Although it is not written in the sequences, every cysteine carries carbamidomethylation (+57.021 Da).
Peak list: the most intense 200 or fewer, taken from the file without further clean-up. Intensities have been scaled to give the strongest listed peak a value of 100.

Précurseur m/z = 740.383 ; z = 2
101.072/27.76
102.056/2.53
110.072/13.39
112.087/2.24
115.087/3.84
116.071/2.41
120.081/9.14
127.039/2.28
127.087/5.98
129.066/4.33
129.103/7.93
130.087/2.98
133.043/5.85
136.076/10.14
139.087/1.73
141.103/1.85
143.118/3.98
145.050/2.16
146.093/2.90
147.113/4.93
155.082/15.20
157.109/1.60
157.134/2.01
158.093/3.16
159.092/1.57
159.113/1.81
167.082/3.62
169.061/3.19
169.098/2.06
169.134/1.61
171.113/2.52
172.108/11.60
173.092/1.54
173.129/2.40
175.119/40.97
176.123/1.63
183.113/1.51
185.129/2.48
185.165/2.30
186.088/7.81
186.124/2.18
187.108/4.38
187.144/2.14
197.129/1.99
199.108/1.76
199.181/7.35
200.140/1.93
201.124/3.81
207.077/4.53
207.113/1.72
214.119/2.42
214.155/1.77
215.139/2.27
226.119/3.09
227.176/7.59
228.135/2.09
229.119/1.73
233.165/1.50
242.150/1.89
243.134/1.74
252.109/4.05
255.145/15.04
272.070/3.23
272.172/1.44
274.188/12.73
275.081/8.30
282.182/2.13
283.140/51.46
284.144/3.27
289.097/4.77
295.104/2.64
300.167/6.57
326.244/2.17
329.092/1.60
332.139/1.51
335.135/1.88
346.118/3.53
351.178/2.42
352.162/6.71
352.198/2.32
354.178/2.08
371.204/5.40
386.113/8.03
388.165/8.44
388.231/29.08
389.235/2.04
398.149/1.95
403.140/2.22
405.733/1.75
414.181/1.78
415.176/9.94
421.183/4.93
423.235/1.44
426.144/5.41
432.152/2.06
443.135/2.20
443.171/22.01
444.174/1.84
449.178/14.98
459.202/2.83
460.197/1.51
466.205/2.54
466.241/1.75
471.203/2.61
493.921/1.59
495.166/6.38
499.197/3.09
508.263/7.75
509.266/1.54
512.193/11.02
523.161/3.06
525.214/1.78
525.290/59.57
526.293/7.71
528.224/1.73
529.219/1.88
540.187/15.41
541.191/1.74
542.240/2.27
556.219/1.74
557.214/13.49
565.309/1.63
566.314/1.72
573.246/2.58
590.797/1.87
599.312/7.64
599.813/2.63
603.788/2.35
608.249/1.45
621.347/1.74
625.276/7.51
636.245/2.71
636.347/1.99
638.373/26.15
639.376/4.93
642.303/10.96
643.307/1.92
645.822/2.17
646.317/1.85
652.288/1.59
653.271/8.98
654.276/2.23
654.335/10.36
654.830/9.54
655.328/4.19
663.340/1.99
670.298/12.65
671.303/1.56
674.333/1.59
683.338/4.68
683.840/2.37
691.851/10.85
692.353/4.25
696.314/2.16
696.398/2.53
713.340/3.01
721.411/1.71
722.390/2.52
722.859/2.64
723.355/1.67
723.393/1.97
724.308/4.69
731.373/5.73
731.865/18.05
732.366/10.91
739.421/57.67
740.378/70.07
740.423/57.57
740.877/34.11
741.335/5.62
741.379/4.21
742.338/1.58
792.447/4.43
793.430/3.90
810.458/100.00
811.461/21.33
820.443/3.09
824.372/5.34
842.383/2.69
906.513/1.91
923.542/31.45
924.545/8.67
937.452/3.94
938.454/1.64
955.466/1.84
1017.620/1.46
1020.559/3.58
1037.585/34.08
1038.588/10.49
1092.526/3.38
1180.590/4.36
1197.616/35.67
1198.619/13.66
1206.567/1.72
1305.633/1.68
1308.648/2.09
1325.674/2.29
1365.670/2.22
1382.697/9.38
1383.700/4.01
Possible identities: {"PGQCNLATIHNVR": "99%"}
Modifications: only the fixed ones
Formula: C61H102N22O19S
Share of listed intensity explained: 71%
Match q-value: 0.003
Termini: one end was not made by the enzyme
Order not shown by the fragments: A7-T8
Ion assignments: 101.072 is imm. Q, 110.072 is imm. H, 112.087 is imm. R-NH3, 127.087 is a2, 133.043 is imm. C(cam), 155.082 is b2, 157.109 is y1-H2O, 157.134 is int(LA-CO), 158.093 is y1-NH3, 173.092 is int(AT), 175.119 is y1, 176.123 is y1 isotope, 185.129 is int(LA), 186.088 is int(GQ), 186.124 is int(NV-CO), 187.144 is int(TI-CO), 197.129 is int(TI-H2O), 200.140 is int(NL-CO), 214.119 is int(NV), 215.139 is int(TI), 228.135 is int(NL), 252.109 is int(HN), 255.145 is a3, 274.188 is y2, 275.081 is int(CN), 283.140 is b3, 284.144 is b3 isotope, 289.097 is int(QC), 346.118 is int(GQC), 351.178 is int(HNV), 352.198 is int(TIH), 371.204 is y3-NH3, 388.165 is int(CNL), 388.231 is y3, 389.235 is y3 isotope, 403.140 is int(QCN), 405.733 is y7(2+), 415.176 is a4, 423.235 is int(ATIH), 426.144 is b4-NH3, 443.171 is b4, 444.174 is b4 isotope, 459.202 is int(CNLA), 466.241 is int(TIHN), 508.263 is y4-NH3, 509.266 is y4-NH3 isotope, 525.290 is y4, 526.293 is y4 isotope, 529.219 is a5, 540.187 is b5-NH3, 541.191 is b5-NH3 isotope, 557.214 is b5, 590.797 is y10-NH3(2+), 599.312 is y10(2+), 599.813 is y10(2+) isotope, 603.788 is b11(2+), 621.347 is y5-NH3, 638.373 is y5, 639.376 is y5 isotope, 642.303 is a6, 643.307 is a6 isotope, 652.288 is b6-H2O, 653.271 is b6-NH3, 654.276 is b6-NH3 isotope, 654.335 is y11-H2O(2+), 663.340 is y11(2+), 670.298 is b6, 671.303 is b6 isotope, 683.338 is y12-NH3(2+), 683.840 is y12-NH3(2+) isotope, 691.851 is y12(2+), 692.353 is y12(2+) isotope, 721.411 is y6-H2O, 722.390 is y6-NH3, 723.393 is y6-NH3 isotope, 724.308 is b7-NH3, 731.373 is parent-H2O(2+), 731.865 is parent-NH3(2+), 732.366 is parent-NH3(2+) isotope, 740.378 is parent(2+), 740.877 is parent(2+) isotope, 741.379 is parent(2+) 2nd isotope, 792.447 is y7-H2O, 793.430 is y7-NH3, 810.458 is y7, 811.461 is y7 isotope, 824.372 is b8-H2O, 842.383 is b8, 906.513 is y8-NH3, 923.542 is y8, 924.545 is y8 isotope, 937.452 is b9-H2O, 938.454 is b9-H2O isotope, 955.466 is b9, 1020.559 is y9-NH3, 1037.585 is y9, 1038.588 is y9 isotope, 1092.526 is b10, 1180.590 is y10-NH3, 1197.616 is y10, 1198.619 is y10 isotope, 1206.567 is b11, 1305.633 is b12, 1308.648 is y11-NH3, 1325.674 is y11, 1365.670 is y12-NH3, 1382.697 is y12, 1383.700 is y12 isotope

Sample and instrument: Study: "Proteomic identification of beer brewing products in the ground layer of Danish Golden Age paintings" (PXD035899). Sample details: material: painting ground layer (canvas). Protein cleavage by trypsin. How were the spectra acquired? On Q Exactive HF, using HCD.